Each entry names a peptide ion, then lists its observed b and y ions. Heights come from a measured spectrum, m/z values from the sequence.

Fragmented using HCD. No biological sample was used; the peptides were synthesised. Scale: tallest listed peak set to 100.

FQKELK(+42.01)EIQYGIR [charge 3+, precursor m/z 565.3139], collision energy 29
175.12	15% (y(1))
276.13	21% (b(2))
288.20	2% (y(2))
345.22	26% (y(3))
375.22	4% (y(6)++)
408.73	8% (b(6)++)
473.26	29% (b(7)++)
508.29	83% (y(4))
529.80	5% (b(8)++)
533.27	4% (b(4))
636.35	100% (y(5))
646.36	14% (b(5))
709.90	29% (y(11)++)
749.43	39% (y(6))
773.93	4% (y(12)++)
816.46	17% (b(6))
878.47	32% (y(7))
945.50	35% (b(7))
1058.59	10% (b(8))

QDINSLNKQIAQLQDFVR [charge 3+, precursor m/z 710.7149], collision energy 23
175.12	47% (y(1))
244.09	29% (b(2))
274.19	7% (y(2))
357.18	14% (b(3))
389.22	14% (y(6)++)
421.26	13% (y(3))
453.25	11% (y(7)++)
488.76	20% (y(8)++)
521.27	12% (b(9)++)
536.28	31% (y(4))
545.31	13% (y(9)++)
577.81	13% (b(10)++)
609.34	18% (y(10)++)
613.33	24% (b(11)++)
664.34	87% (y(5))
671.34	21% (b(6))
730.40	58% (y(12)++)
733.90	16% (b(13)++)
777.43	74% (y(6))
786.95	16% (y(13)++)
830.46	19% (y(14)++)
905.48	84% (y(7))
976.52	100% (y(8))
978.51	14% (b(17)++)
1001.54	7% (y(17)++)
1089.61	22% (y(9))
1217.66	9% (y(10))

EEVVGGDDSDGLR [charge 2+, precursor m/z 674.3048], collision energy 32
175.12	7% (y(1))
259.09	49% (b(2))
345.22	22% (y(3))
358.16	21% (b(3))
495.73	3% (y(10)++)
547.28	11% (y(5))
662.31	12% (y(6))
777.34	5% (y(7))
834.36	18% (y(8))
891.38	100% (y(9))
990.45	44% (y(10))
1089.52	13% (y(11))